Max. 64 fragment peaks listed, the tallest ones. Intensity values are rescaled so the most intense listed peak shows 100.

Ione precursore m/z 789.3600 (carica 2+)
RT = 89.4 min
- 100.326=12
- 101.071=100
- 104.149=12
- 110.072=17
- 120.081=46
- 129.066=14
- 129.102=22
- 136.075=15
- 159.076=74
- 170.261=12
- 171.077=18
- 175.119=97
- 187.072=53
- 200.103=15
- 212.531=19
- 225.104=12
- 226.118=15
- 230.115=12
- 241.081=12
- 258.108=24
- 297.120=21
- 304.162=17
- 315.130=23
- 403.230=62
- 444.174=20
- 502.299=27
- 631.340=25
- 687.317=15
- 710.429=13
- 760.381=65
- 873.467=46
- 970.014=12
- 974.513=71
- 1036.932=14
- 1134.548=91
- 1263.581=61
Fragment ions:
ion	m/z
immonium Q	101.071
a2	159.076
y1	175.119
b2	187.072
internal AQ	200.103
internal QE-CO	230.115
internal QE	258.108
b3-H2O	297.120
y2	304.162
b3	315.130
y3	403.230
b4	444.174
y4	502.299
y5	631.340
y11-H2O++	687.317
y6	760.381
y7	873.467
y8	974.513
y9	1134.548
y10	1263.581
Top hit: DAQEC(cam)TLEEVVER
ID confidence: confident
Share of listed intensity explained: 78%
Bond coverage: 11 of 12
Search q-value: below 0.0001
Source protein: Inverted formin-2 (INF2, Q27J81)
Protein positions: 328-340
Residues the ladder does not order: D1-A2

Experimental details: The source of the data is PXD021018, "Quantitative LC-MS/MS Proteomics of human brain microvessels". Sample species: Homo sapiens. Experimental condition: material: brain microvessels; extract: tryptic peptides (FASP). The proteins had been digested by trypsin. Fragment spectra were generated by HCD and measured on Q Exactive HF.